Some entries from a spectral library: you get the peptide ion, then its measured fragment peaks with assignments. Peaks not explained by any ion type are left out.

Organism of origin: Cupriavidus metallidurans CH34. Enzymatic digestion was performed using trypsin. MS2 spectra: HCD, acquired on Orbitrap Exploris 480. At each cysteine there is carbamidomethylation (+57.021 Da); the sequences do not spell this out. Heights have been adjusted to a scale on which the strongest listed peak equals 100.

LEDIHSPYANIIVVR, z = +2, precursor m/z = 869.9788
<peak mz="175.1187" i="13"/> [y1];
<peak mz="215.1394" i="6"/> [a2];
<peak mz="225.0982" i="19"/> [internal HS];
<peak mz="243.1332" i="8"/> [b2];
<peak mz="251.1501" i="6"/> [internal IH];
<peak mz="274.1871" i="3"/> [y2];
<peak mz="338.1823" i="5"/> [internal IHS];
<peak mz="358.1600" i="32"/> [b3];
<peak mz="366.1781" i="5"/> [internal DIH];
<peak mz="373.2552" i="5"/> [y3];
<peak mz="443.2513" i="7"/> [a4];
<peak mz="453.2101" i="3"/> [internal DIHS];
<peak mz="471.2478" i="4"/> [b4];
<peak mz="495.2213" i="4"/> [internal EDIH];
<peak mz="559.2860" i="4"/> [internal PYANI];
<peak mz="580.3090" i="13"/> [a5];
<peak mz="608.3036" i="12"/> [b5];
<peak mz="625.8555" i="15"/> [y11-H2O^2];
<peak mz="634.8596" i="8"/> [y11^2];
<peak mz="667.3443" i="4"/> [a6];
<peak mz="677.3266" i="5"/> [b6-H2O];
<peak mz="682.3897" i="3"/> [y12-H2O^2];
<peak mz="695.3357" i="13"/> [b6];
<peak mz="713.4677" i="4"/> [y6];
<peak mz="784.5040" i="5"/> [y7];
<peak mz="860.9758" i="10"/> [prec-H2O^2];
<peak mz="947.5668" i="6"/> [y8];
<peak mz="1044.6187" i="100"/> [y9];
<peak mz="1131.6506" i="69"/> [y10];
<peak mz="1250.6891" i="3"/> [y11-H2O];
<peak mz="1268.7098" i="27"/> [y11]
Confidence in the match: 99%